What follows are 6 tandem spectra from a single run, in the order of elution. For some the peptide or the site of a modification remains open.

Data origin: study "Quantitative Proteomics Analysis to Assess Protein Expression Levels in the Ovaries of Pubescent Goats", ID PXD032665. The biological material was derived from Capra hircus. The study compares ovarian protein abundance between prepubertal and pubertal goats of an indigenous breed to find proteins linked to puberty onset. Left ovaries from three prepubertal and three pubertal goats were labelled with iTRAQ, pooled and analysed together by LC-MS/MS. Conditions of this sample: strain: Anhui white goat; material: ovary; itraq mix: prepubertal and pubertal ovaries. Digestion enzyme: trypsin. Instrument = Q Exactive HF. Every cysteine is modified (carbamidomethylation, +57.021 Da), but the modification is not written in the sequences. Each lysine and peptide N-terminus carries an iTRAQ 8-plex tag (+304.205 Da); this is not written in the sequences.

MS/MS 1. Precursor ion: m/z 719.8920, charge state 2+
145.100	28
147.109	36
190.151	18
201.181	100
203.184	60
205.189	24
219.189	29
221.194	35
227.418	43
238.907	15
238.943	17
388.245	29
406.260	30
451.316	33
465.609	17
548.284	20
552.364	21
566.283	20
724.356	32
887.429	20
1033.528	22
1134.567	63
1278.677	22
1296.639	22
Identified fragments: 451.316 -> y1 | 552.364 -> y2 | 1033.528 -> y6 | 406.260 -> b1 | 566.283 -> b2 | 724.356 -> b4 | 887.429 -> b5 | 548.284 -> b2-H2O
Plausible peptides:
* TCGTYTK: medium

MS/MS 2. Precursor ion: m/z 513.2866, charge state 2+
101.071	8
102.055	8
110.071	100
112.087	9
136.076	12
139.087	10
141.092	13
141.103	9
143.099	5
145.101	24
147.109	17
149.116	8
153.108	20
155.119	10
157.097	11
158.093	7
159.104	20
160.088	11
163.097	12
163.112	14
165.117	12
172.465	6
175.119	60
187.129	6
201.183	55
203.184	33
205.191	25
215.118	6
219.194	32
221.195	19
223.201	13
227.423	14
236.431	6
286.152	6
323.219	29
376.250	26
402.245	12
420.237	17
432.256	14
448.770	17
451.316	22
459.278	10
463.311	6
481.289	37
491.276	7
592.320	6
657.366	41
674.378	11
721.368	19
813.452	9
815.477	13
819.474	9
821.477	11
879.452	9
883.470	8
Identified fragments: no ion series assigned
Plausible peptides: no reliable match

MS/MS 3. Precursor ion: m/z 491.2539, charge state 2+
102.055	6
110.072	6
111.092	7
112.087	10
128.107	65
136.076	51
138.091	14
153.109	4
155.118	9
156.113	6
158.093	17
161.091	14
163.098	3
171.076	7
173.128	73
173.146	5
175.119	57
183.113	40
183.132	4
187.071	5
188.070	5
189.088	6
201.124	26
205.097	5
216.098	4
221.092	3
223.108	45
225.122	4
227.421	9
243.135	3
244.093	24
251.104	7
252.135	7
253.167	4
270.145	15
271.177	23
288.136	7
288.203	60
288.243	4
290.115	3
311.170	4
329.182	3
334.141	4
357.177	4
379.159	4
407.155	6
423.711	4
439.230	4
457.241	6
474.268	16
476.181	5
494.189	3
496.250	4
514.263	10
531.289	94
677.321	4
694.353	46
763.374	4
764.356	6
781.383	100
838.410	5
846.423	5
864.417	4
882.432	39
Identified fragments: no ion series assigned
Plausible peptides: unknown

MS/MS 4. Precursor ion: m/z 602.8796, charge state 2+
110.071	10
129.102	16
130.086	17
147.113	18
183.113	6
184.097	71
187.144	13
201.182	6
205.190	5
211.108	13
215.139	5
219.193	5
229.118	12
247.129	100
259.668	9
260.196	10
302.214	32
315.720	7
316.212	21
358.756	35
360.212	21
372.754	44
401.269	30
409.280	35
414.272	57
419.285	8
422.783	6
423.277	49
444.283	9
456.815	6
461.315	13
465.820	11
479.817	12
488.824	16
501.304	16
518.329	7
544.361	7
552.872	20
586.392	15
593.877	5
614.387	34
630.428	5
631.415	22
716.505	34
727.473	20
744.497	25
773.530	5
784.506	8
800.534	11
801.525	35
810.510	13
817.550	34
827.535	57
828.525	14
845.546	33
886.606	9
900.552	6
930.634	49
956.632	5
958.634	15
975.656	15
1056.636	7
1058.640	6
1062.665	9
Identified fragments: no ion series assigned
Plausible peptides: no confident match

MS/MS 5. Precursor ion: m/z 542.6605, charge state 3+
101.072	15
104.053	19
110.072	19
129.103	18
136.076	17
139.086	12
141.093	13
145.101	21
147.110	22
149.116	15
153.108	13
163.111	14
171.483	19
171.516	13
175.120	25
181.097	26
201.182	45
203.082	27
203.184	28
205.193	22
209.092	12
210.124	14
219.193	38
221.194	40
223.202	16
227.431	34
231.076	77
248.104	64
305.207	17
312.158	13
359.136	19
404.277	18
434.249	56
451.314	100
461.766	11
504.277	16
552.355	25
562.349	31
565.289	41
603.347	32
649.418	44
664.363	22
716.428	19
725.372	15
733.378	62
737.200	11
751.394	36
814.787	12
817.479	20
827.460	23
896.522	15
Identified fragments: 451.314 -> y1 | 552.355 -> y2 | 649.418 -> y3 | 434.249 -> b1 | 565.289 -> b2 | 664.363 -> b3 | 751.394 -> b4 | 733.378 -> b4-H2O | 104.053 -> imm(M) | 305.207 -> cleaved tag
Plausible peptides:
* EMVSLLPTK: fairly high
Modified residues: only the fixed ones
Bond coverage: 7 of 8

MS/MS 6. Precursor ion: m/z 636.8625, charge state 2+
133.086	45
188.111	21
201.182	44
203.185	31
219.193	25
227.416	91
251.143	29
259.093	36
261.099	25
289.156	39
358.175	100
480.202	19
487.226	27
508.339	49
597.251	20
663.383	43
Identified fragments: no ion series assigned
Plausible peptides: no peptide assigned